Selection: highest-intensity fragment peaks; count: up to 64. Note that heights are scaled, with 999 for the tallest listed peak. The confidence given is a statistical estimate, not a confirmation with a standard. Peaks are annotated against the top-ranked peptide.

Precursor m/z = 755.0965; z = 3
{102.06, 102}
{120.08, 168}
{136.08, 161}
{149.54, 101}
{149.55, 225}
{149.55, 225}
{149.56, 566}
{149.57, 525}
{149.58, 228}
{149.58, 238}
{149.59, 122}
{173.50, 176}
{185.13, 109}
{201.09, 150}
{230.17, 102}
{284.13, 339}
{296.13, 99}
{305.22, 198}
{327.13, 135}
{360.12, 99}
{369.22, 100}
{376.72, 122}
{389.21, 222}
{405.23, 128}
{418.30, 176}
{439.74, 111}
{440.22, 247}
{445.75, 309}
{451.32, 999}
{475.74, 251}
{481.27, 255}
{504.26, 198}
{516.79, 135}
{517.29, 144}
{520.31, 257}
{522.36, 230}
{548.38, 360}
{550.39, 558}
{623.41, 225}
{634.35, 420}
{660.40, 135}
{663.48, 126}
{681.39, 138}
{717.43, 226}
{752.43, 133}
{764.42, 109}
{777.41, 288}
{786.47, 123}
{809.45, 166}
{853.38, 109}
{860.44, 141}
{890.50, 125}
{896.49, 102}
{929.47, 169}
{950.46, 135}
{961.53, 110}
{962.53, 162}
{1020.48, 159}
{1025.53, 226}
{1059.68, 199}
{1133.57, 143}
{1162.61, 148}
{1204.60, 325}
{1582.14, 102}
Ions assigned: {"y1": 451.32, "y2": 550.39, "y3": 663.48, "y7": 1059.68, "b3": 634.35, "b5": 860.44, "b6": 1020.48, "b7": 1133.57, "b8": 1204.60, "internal PAD": 284.13, "immonium E": 102.06, "intact tag": 305.22}
Interpretation: (tmtpro)-NNTPEC(cam)LAPADLLVK(tmtpro), 98%
Monoisotopic mass: 2262.2539 Da | Error: +6.1 ppm | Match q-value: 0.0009 | Source protein: Abasic site processing protein HMCES (Hmces, Q8R1M0)

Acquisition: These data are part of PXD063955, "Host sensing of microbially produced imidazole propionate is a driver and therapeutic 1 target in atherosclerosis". Derived from Mus musculus. Peptides were produced with trypsin as the protease. Instrument used: Orbitrap Fusion. Fragmentation used: HCD.